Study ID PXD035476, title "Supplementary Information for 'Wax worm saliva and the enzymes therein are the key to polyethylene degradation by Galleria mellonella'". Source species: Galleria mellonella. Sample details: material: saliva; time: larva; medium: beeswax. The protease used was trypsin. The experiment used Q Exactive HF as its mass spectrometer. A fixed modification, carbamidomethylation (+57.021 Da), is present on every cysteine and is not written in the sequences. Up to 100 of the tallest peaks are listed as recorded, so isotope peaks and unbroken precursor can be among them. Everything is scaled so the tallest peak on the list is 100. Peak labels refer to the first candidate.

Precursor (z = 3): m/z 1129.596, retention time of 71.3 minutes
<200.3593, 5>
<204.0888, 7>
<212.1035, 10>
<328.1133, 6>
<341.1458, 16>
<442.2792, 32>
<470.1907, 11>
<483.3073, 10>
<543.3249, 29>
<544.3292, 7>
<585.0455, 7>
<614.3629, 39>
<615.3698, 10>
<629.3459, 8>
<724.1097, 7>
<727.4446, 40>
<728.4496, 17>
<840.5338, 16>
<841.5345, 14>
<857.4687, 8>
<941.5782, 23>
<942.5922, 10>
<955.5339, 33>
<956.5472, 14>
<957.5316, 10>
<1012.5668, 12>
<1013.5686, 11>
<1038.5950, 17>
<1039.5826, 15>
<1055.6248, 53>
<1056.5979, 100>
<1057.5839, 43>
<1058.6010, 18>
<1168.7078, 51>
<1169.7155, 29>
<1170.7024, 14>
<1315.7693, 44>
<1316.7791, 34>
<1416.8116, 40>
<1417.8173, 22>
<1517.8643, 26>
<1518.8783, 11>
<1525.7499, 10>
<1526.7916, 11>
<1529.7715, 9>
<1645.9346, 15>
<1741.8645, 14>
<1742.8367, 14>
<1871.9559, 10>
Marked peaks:
y4 442.2792
y5 +T 543.3249
y6 +A 614.3629
y7 +L 727.4446
y8 +I 840.5338
y9 +T 941.5782
y10 +N 1055.6248
y11 +I 1168.7078
y12 +F 1315.7693
y13 +T 1416.8116
y14 +T 1517.8643
y15 +Q 1645.9346
b4 483.3073
b8 955.5339
b9 +T 1056.5979
b13 1525.7499
b15 +SE 1741.8645
y10-17 1038.5950
internal PN 212.1035
internal PNE 341.1458
internal PNEE 470.1907
y5 13C 544.3292
y6 13C 615.3698
y7 13C 728.4496
y8 13C 841.5345
y11 13C 1169.7155
y12 13C 1316.7791
y13 13C 1417.8173
y14 13C 1518.8783
Best hit: NVIRPEFVTPNEESEQTTFINTILATGPIR, probability 99%
Matched intensity: 76%; Protein's organism: Galleria mellonella; Precursor neutral mass: 3385.766 Da